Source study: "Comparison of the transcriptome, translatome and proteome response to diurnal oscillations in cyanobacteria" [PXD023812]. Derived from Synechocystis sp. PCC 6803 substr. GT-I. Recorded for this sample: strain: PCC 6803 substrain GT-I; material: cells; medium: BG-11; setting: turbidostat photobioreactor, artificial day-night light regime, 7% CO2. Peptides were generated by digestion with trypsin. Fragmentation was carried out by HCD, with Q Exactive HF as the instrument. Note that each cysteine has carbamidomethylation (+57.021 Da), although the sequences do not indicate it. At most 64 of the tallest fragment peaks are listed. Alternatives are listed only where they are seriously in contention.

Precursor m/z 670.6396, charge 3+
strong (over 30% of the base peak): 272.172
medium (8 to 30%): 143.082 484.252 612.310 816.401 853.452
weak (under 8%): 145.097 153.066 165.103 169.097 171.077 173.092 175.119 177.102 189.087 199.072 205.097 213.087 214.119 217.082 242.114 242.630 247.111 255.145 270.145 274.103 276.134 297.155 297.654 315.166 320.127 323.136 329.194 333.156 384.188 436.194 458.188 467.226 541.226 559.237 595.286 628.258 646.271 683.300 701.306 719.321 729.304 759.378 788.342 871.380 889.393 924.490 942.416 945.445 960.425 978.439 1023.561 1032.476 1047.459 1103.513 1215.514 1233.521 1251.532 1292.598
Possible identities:
1) AAATSTN(+0.98)TSTASEGFQPDPR	95%
Modified residues: deamidation on N7
Elemental formula: C82H128N24O35
Monoisotopic mass: 2008.8974 Da
Mass error: -0.2 ppm
Intensity explained: 84%
Bond coverage: 13 of 19
Taxon: Synechocystis sp.
Residues the ladder does not order: S5-T8, S9-T10, P17-D18
Annotated peaks: [(143.082, "b2"), (145.097, "int. AT-CO"), (171.077, "int. TS-H2O"), (173.092, "int. AT"), (175.119, "y1"), (177.102, "int. GF-CO"), (189.087, "int. TS"), (199.072, "int. TN(+0.98)-H2O"), (205.097, "int. GF"), (213.087, "int. PD"), (214.119, "b3"), (217.082, "int. TN(+0.98)"), (242.630, "y4 2+"), (255.145, "y2-NH3"), (272.172, "y2"), (274.103, "int. SEG"), (276.134, "int. FQ"), (297.155, "b4-H2O"), (297.654, "y5-H2O 2+"), (315.166, "b4"), (333.156, "int. GFQ"), (384.188, "b5-H2O"), (467.226, "y4-NH3"), (484.252, "y4"), (595.286, "y5-NH3"), (612.310, "y5"), (701.306, "b8-H2O"), (719.321, "b8"), (759.378, "y6"), (788.342, "b9-H2O"), (816.401, "y7"), (889.393, "b10-H2O"), (945.445, "y8"), (960.425, "b11-H2O"), (978.439, "b11"), (1032.476, "y9"), (1047.459, "b12-H2O"), (1103.513, "y10"), (1233.521, "b14-H2O"), (1251.532, "b14")]